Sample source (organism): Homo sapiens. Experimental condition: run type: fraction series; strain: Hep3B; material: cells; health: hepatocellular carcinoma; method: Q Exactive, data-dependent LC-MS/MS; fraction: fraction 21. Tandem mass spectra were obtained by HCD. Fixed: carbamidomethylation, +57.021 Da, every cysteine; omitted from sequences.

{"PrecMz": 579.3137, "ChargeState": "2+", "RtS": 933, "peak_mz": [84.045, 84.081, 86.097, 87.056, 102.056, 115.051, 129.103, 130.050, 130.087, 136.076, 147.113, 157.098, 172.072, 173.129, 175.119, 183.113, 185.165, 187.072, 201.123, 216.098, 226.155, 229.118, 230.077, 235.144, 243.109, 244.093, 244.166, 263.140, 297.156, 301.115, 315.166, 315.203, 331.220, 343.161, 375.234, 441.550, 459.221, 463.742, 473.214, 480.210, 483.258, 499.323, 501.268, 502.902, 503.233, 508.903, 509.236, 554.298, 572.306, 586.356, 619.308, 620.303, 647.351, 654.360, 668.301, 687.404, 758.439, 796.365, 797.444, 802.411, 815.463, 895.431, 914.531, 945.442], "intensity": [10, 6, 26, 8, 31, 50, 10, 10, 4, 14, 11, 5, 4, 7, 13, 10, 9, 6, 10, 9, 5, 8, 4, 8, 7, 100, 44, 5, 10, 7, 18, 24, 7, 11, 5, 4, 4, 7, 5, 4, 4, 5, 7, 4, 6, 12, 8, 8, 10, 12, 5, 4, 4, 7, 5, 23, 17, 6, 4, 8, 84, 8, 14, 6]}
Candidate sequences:
* GGEVGATSALAPK - 99%
Modified residues: none
Molecular formula: C49H84N14O18
Monoisotopic mass: 1156.6088 Da
Explained intensity: 69%
Bond coverage: 10 of 12
Taxon: Homo sapiens
Neutral mass: 1156.613 Da
Residues the ladder does not order: A9-L10
Assigned peaks: imm E-H2O = 84.045, imm K-NH3 = 84.081, imm L/I = 86.097, a(2) = 87.056, imm E = 102.056, b(2) = 115.051, y(1)-H2O = 129.103, y(1)-NH3 = 130.087, y(1) = 147.113, int(VG) = 157.098, int(GE) = 187.072, int(EV-CO) = 201.123, a(3) = 216.098, y(2)-H2O = 226.155, int(EV) = 229.118, b(3) = 244.093, y(2) = 244.166, a(4) = 315.166, y(3) = 315.203, b(4) = 343.161, y(5) = 499.323, y(6) = 586.356, y(7) = 687.404, y(8) = 758.439, y(9)-H2O = 797.444, y(9) = 815.463, y(10) = 914.531